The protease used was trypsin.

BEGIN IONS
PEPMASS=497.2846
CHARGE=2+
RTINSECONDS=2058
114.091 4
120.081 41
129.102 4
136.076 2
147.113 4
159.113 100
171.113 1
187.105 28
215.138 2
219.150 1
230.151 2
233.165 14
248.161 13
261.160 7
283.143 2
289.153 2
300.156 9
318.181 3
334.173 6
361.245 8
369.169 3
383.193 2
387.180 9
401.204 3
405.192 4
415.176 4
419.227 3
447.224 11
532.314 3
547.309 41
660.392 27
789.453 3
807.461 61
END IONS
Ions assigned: 147.113 [y1] | 248.161 [y2] | 361.245 [y3] | 547.309 [y5] | 660.392 [y6] | 807.461 [y7] | 187.105 [b2] | 334.173 [b3] | 129.102 [y1-H2O] | 230.151 [y2-H2O] | 789.453 [y7-H2O] | 159.113 [a2] | 171.113 [internal-LG] | 215.138 [internal-IT] | 233.165 [internal-FL-CO] | 261.160 [internal-FL] | 300.156 [internal-LGE] | 318.181 [internal-FLG] | 401.204 [internal-GEIT] | 447.224 [internal-FLGE] | 120.081 [imm. F]
Peptide matches:
- SVFLGEITK - secure
Modified residues: none; Elemental formula: C46H76N10O14; Calculated monoisotopic mass: 992.5542 Da; Matched intensity: 91%; Bonds covered: 6 of 8; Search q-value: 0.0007; Measured neutral mass: 992.555 Da; Residues the ladder does not order: S1-V2, G5-E6